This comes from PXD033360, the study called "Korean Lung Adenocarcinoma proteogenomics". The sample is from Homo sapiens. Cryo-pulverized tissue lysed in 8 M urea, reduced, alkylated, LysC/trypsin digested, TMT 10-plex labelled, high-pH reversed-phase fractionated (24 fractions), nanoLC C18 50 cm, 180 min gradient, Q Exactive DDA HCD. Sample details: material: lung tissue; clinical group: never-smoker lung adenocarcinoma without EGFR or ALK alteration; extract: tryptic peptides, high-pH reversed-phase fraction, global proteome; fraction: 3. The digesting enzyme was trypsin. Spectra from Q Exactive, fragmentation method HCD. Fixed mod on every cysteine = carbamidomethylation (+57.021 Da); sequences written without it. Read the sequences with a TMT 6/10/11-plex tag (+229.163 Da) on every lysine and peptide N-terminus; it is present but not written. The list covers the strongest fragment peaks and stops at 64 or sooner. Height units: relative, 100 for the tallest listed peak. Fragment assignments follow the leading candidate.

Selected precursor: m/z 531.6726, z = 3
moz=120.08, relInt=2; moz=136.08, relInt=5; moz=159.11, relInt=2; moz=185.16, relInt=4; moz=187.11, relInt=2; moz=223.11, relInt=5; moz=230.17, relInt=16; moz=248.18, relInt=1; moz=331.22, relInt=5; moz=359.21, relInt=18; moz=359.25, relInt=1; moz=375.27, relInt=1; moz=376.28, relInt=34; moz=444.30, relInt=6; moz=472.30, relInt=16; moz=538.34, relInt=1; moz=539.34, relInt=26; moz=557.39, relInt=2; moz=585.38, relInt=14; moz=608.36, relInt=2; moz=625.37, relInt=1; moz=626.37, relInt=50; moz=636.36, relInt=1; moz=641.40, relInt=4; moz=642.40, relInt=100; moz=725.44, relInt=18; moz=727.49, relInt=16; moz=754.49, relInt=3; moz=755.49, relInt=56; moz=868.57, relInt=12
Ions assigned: y1 376.28, y2 539.34, y3 626.37, y4 725.44, b1 359.21, b2 472.30, b3 585.38, b4 642.40, b5 755.49, b6 868.57, y1-17 359.25, y3-18 608.36, a1 331.22, a2 444.30, a3 557.39, a5 727.49, internal VS-28 159.11, internal VS 187.11, Imm-Y 136.08, tag ion 230.17
Candidate: EILGIIVSYK - 90%; or ELLGILVSYK - 5%
Leucine and isoleucine cannot be told apart here.
Mods: only the fixed ones
Error: +0.3 ppm
Explained intensity: 95%
Order taken from the database: none